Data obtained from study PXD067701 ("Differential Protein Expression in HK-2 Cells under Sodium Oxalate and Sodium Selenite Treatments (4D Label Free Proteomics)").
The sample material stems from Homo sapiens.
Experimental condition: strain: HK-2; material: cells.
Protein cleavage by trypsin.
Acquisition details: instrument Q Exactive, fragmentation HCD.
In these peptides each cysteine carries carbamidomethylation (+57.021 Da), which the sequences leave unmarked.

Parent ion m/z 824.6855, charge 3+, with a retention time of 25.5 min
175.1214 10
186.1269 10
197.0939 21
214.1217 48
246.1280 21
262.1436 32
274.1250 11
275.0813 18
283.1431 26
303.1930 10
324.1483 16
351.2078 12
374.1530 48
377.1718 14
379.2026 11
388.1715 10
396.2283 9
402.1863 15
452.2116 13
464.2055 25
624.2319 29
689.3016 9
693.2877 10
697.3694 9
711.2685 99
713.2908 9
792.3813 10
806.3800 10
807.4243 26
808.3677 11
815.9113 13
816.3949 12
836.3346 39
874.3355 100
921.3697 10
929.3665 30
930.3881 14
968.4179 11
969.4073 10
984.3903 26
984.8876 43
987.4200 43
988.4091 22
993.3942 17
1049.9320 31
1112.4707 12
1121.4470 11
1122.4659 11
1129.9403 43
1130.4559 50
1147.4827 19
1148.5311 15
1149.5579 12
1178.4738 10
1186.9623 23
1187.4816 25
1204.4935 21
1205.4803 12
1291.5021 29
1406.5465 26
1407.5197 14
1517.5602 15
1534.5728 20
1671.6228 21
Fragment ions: 262.1436 -> y2+, 377.1718 -> y3+, 464.2055 -> y4+, 624.2319 -> y5+, 711.2685 -> y6+, 874.3355 -> y7+, 987.4200 -> y8+, 1204.4935 -> y10+, 1291.5021 -> y11+, 1406.5465 -> y12+, 1534.5728 -> y13+, 1671.6228 -> y14+, 836.3346 -> y14++, 929.3665 -> y15++, 993.3942 -> y16++, 1049.9320 -> y17++, 1129.9403 -> y18++, 1186.9623 -> y19++, 214.1217 -> b2+, 374.1530 -> b3+, 969.4073 -> y8-H2O+, 1517.5602 -> y13-NH3+, 984.3903 -> y16-H2O++, 984.8876 -> y16-NH3++, 1121.4470 -> y18-NH3++, 1178.4738 -> y19-NH3++, 197.0939 -> b2-NH3+, 186.1269 -> a2+, 246.1280 -> int. CI-CO, 274.1250 -> int. CI, 275.0813 -> int. NC, 324.1483 -> int. WH, 388.1715 -> int. NCI, 402.1863 -> int. CIQ, 452.2116 -> int. QWH
Candidates, best first:
1. VNCIQWHQDSGCLYSCSDDK - high
Modified residues: only the fixed ones | Calculated mass: 2470.9940 Da | Intensity explained: 70% | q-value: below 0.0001 | Organism: Homo sapiens